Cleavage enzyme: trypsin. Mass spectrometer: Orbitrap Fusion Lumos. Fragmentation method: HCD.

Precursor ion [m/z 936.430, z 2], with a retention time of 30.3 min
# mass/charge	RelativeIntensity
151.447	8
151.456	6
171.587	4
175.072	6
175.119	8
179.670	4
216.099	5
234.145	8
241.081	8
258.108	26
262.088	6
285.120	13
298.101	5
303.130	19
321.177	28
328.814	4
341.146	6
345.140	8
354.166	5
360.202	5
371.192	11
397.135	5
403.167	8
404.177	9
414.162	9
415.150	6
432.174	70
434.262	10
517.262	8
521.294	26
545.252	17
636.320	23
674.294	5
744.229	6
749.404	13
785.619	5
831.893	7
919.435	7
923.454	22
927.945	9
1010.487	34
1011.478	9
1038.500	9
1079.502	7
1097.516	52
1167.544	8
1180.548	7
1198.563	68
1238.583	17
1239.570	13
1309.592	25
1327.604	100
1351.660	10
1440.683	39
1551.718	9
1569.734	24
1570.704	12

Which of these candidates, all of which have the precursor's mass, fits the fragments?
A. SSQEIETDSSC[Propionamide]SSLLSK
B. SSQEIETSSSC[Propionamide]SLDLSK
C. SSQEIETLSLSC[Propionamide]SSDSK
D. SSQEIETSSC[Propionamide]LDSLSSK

Selected: D, SSQEIETSSC[Propionamide]LDSLSSK. Count the b and y ions that match: 11 for A, 13 for B, 11 for C and 18 for D.

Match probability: 0.90
Annotation:
mz,ion
175.072,b2
216.099,internal-SQ
234.145,y2
258.108,internal-QE
262.088,internal-SC[Propionamide]
285.120,b3-H2O
303.130,b3
321.177,y3
345.140,internal-SQE
371.192,internal-QEI
403.167,internal-C[Propionamide]LD
404.177,a4
414.162,b4-H2O
415.150,b4-NH3
432.174,b4
434.262,y4
517.262,a5
521.294,y5
545.252,b5
636.320,y6
674.294,b6
749.404,y7
923.454,y8
1010.487,y9
1079.502,y10-H2O
1097.516,y10
1180.548,y11-H2O
1198.563,y11
1309.592,y12-H2O
1327.604,y12
1440.683,y13
1551.718,y14-H2O
1569.734,y14